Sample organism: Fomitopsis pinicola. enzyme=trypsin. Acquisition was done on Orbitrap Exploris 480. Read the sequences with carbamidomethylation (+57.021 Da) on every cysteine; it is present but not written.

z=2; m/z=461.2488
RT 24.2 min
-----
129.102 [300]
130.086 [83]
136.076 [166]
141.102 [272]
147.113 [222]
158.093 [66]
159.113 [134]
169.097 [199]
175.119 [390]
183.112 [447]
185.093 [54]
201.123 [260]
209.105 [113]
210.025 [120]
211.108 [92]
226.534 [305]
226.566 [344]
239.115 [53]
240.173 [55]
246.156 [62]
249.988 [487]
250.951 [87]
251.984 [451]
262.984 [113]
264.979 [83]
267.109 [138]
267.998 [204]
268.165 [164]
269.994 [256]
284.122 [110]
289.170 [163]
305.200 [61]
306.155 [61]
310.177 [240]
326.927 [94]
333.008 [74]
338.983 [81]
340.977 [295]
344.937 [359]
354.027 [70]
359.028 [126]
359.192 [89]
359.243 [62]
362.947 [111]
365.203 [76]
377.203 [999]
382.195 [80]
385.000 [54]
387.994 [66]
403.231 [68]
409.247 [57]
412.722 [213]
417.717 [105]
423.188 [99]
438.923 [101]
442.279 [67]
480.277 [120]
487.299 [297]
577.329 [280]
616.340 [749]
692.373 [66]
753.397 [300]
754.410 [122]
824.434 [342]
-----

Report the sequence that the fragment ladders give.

Precursor (2+) at m/z 461.2488: neutral mass 920.483 Da.

From the C-terminus, the y series, with water plus one proton (19.018) as its origin:
y1 175.119: +156.101 = R
y2 246.156: +71.037 = A
y3 359.243: +113.087 = L/I
y4 487.299: +128.056 = Q
y5 616.340: +129.041 = E
y6 753.397: +137.057 = H
y7 824.434: +71.037 = A
Step from the final y ion to the whole peptide (MH+): 97.06 = P

Reading from the N-terminal end, the b series starts at a proton (1.007):
b2 169.097: +168.090 = a gap that fits A + P (order open)
b3 306.155: +137.058 = H

Sequence matched: PAHEQIAR (theoretical mass 920.483 Da). The mass differences alone cannot distinguish L from I.

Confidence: 99%
Identified fragments: 141.102 a(2); 158.093 y(1)-NH3; 169.097 b(2); 175.119 y(1); 246.156 y(2); 306.155 b(3); 359.243 y(3); 377.203 y(6)^2; 412.722 y(7)^2; 487.299 y(4); 616.340 y(5); 753.397 y(6); 824.434 y(7)